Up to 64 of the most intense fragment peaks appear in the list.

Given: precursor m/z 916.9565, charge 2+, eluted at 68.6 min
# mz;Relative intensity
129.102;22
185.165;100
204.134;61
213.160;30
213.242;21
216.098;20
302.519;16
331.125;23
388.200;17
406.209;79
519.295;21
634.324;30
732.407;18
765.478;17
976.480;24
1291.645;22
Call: VITNDGGSIENVDIW[+15.9949]GK 0.40
Precursor neutral mass: 1831.898 Da
Assigned peaks: 204.134 y2, 406.209 y3, 519.295 y4, 634.324 y5, 976.480 y8, 213.160 b2, 129.102 y1-H2O, 388.200 y3-H2O, 185.165 a2, 216.098 internal TN, 331.125 internal TND

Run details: Biological source: Microbacterium sp. Conditions of this sample: strain: HG3. Peptides were generated by digestion with trypsin. Measured on Q Exactive HF.